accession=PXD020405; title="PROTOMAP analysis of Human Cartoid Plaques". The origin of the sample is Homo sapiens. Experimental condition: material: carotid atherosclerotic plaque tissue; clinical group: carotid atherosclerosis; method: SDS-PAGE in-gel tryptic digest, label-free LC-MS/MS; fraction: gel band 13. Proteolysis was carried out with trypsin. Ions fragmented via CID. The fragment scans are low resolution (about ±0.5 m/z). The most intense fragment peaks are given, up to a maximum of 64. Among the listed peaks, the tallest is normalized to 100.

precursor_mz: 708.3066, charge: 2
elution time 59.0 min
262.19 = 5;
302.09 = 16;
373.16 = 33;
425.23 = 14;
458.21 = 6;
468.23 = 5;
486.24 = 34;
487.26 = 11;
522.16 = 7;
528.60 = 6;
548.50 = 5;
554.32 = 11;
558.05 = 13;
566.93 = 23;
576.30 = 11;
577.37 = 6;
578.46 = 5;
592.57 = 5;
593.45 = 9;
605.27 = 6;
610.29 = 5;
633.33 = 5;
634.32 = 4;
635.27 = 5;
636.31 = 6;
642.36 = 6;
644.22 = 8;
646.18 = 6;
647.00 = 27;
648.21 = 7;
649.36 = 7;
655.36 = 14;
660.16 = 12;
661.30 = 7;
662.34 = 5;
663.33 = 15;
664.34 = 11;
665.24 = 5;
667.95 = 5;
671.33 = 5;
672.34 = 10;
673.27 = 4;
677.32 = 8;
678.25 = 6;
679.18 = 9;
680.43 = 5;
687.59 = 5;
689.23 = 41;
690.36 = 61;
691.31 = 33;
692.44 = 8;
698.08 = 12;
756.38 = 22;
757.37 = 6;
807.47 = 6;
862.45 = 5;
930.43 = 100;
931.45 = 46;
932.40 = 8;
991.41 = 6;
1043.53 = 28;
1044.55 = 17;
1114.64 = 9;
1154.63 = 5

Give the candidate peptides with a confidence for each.
DDAAIC(pam)TTEYSR, probability 90%

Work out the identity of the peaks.
262.19 is y2 | 425.23 is y3 | 554.32 is y4 | 655.36 is y5 | 756.38 is y6 | 930.43 is y7 | 1043.53 is y8 | 1114.64 is y9 | 558.05 is y9^2 | 593.45 is y10^2 | 302.09 is b3 | 373.16 is b4 | 486.24 is b5 | 660.16 is b6 | 862.45 is b8 | 991.41 is b9 | 1154.63 is b10 | 468.23 is b5-H2O | 458.21 is a5 | 487.26 is b5+i | 661.30 is b6+i | 757.37 is y6+i | 931.45 is y7+i | 1044.55 is y8+i

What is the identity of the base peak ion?
m/z 930.43 = y7; the last 7 residues (CTTEYSR), charge 1+.

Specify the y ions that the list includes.
y2, y3, y4, y5, y6, y7, y8, y9 and y10.